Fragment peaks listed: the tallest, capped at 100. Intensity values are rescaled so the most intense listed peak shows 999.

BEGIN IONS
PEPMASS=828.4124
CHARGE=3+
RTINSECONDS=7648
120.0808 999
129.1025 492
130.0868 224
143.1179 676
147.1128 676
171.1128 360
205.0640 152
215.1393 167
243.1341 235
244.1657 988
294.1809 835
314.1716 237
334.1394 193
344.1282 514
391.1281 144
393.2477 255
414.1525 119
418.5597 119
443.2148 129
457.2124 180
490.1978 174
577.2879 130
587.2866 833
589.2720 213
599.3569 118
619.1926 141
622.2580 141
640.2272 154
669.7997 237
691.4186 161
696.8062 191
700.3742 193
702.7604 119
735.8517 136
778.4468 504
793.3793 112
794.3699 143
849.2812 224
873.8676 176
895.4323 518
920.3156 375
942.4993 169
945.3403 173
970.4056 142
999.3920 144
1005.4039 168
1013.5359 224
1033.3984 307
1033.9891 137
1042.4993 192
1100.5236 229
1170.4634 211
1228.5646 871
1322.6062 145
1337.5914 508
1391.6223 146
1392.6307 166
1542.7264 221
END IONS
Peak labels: y1 = 147.1128, y2 = 244.1657, y5 = 587.2866, y6 = 700.3742, y8 = 942.4993, y9 = 1013.5359, b7 = 895.4323, b8 = 1042.4993, b10 = 1228.5646, b12 2+ = 735.8517, y1-H2O = 129.1025, y1-NH3 = 130.0868, y18-H2O 2+ = 1033.9891, internal IEA = 314.1716, internal FGE = 334.1394, internal PMD = 344.1282, internal EIEA = 443.2148, internal LPMD = 457.2124, immonium F = 120.0808
Match: IREYFGEFGEIEAIELPMDPK [high]
Modified residues: none; Theoretical neutral mass: 2482.2090 Da; Precursor mass error: +2.6 ppm; Intensity explained: 47%; Bond coverage: 9 of 20; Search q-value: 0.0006; Protein match: Heterogeneous nuclear ribonucleoprotein A/B (HNRNPAB, Q99729); Organism: Homo sapiens

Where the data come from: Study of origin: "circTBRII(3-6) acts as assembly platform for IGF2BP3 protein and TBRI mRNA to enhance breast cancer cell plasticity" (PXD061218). Organism: Homo sapiens. Sample details: strain: MDA-MB-231; material: cell lysate; extract: RNA pull-down with biotinylated antisense probe, on-bead tryptic digest. The proteins had been digested by trypsin. Acquisition details: instrument Orbitrap Exploris 480, fragmentation HCD.